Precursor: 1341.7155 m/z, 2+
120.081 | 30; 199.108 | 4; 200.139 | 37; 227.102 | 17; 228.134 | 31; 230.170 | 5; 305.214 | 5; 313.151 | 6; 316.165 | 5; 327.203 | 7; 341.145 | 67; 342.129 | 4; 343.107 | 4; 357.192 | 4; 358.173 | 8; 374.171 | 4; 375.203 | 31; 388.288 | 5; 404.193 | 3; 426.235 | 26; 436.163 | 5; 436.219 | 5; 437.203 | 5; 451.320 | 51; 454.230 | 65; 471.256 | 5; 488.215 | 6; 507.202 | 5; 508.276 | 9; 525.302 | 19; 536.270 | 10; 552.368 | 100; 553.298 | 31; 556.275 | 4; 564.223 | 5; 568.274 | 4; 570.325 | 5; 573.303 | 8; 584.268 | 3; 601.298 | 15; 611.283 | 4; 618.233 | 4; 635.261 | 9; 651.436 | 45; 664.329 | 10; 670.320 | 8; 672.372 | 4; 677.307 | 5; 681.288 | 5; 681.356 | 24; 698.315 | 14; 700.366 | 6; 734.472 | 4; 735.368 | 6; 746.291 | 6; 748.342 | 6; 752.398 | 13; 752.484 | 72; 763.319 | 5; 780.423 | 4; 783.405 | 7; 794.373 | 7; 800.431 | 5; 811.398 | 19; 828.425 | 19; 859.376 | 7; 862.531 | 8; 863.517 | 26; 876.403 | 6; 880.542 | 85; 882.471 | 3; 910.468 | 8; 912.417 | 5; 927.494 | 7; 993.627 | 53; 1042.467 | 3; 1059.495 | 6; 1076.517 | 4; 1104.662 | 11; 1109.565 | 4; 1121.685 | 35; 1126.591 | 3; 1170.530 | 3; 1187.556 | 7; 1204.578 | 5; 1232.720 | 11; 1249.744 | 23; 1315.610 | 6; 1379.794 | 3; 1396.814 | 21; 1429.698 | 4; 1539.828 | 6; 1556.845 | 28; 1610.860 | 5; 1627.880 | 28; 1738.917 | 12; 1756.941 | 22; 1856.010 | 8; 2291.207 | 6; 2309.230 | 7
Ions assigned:
y(1) +K[TMTpro]: 451.32
y(2) +T: 552.37
y(3) +V: 651.44
y(4) +T: 752.48
y(5) +Q: 880.54
y(6) +I: 993.63
y(7) +Q: 1121.69
y(8) +Q: 1249.74
y(9) +F: 1396.81
y(10) +C[Carbamidomethyl]: 1556.85
y(11) +A: 1627.88
b(2) +NL: 228.13
b(3) +F: 375.20
b(5) +PE: 601.30
b(7) +NL: 828.43
b(8) +V: 927.49
b(10) +QA: 1126.59
y(4)-H2O: 734.47
y(5)-H2O: 862.53
y(5)-NH3: 863.52
y(7)-NH3: 1104.66
y(8)-NH3: 1232.72
y(9)-NH3: 1379.79
y(10)-NH3: 1539.83
y(11)-NH3: 1610.86
y(12)-NH3: 1738.92
y(17)-NH3: 2291.21
b(3)-H2O: 357.19
b(3)-NH3: 358.17
b(5)-NH3: 584.27
b(6)-NH3: 698.32
b(7)-NH3: 811.40
b(8)-NH3: 910.47
b(10)-NH3: 1109.57
a(2): 200.14
a(5): 573.30
a(7): 800.43
int. PE-CO: 199.11
int. PE: 227.10
int. NLV: 327.20
int. PEN: 341.15
int. FPE: 374.17
int. FQQ: 404.19
int. C[Carbamidomethyl]FQ: 436.16
int. PENL: 454.23
int. QIQT: 471.26
int. FPEN: 488.22
int. QAC[Carbamidomethyl]F: 507.20
int. PENLV: 553.30
int. C[Carbamidomethyl]FQQ: 564.22
int. PENLVQ: 681.36
immonium F: 120.08
cleaved tag: 305.21
Best candidate: NLFPENLVQAC[Carbamidomethyl]FQQIQTVTK[TMTpro] 0.99
Mods: carbamidomethylation on C11 and a TMTpro tag on K20 | Molecular formula: C114[13C]7H193N29[15N]2O35S | Mass error: -0.3 ppm | Explained intensity: 78% | Backbone bonds with an ion: 16 of 19

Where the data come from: In terms of species, the sample is from Rattus norvegicus. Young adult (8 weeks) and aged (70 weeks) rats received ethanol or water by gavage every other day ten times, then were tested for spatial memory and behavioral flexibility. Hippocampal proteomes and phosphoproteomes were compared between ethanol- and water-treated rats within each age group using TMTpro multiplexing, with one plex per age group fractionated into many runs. Sample details: material: hippocampus; time: young adult (8 weeks old at start); tmt mix: ethanol gavage and water gavage rats; fraction: 8. Enzyme used for proteolysis: trypsin. Which instrument? Q Exactive HF.